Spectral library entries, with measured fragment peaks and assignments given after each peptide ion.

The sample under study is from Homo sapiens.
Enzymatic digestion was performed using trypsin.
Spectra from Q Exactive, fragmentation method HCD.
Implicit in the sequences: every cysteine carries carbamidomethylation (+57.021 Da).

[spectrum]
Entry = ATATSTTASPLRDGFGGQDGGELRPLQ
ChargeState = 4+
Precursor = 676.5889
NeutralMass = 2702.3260
Peak	mass/charge	I(rel) (%)	Annotation
1	187.072	5	internal-GE
2	189.088	6	internal-TS
3	210.187	12
4	211.145	6	internal-PL
5	226.119	35	b3-H2O+
6	242.115	5
7	256.131	6	internal-ASP
8	260.161	5	y2+
9	270.193	4	internal-LR
10	272.125	5
11	284.088	5
12	304.667	7
13	325.153	6
14	327.168	8	b4-H2O+
15	341.110	5
16	345.178	15	b4+
17	357.216	28	y3+
18	409.222	4
19	414.198	8	b5-H2O+
20	426.200	4
21	444.210	4
22	464.737	4
23	479.223	4
24	513.318	40	y4+
25	515.251	5	b6-H2O+
26	522.248	5
27	566.273	5
28	580.272	5
29	598.285	7
30	609.365	5
31	626.401	100	y5+
32	628.306	6
33	687.338	5
34	723.417	5
35	755.442	29	y6+
36	800.392	6
37	812.465	48	y7+
38	817.434	13
39	852.461	5	y8-NH3+
40	869.487	66	y8+
41	915.458	6
42	928.457	15
43	947.972	5	y18-NH3++
44	948.487	8
45	956.491	16	y18++
46	984.515	58	y9+
47	991.486	7	y19-NH3++
48	1000.005	12	y19++
49	1000.508	21	y19++ isotope
50	1002.500	5
51	1026.491	5
52	1027.023	5
53	1035.534	7	y20++
54	1043.487	17
55	1077.529	13	y21-NH3++
56	1086.045	6	y21++
57	1130.531	8
P(correct): 0.99